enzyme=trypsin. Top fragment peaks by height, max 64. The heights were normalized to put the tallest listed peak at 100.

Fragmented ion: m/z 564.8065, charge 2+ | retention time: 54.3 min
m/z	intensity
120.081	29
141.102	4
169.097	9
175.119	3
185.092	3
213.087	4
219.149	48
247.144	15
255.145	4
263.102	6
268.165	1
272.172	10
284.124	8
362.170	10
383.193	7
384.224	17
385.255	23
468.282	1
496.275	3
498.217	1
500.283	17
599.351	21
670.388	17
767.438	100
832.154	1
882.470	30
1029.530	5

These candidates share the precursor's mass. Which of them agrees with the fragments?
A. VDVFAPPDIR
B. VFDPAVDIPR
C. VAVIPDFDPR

(B)

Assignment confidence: high
Explained peaks: 120.08 is imm(F); 141.10 is internal PA-CO; 169.10 is internal PA; 175.12 is y1; 185.09 is internal DP-CO; 213.09 is internal DP; 219.15 is a2; 247.14 is b2; 255.15 is y2-NH3; 263.10 is internal FD; 268.17 is internal PAV; 272.17 is y2; 284.12 is internal DPA; 362.17 is b3; 383.19 is internal DPAV; 384.22 is y7++; 385.26 is y3; 496.28 is internal PAVDI; 500.28 is y4; 599.35 is y5; 670.39 is y6; 767.44 is y7; 882.47 is y8; 1029.53 is y9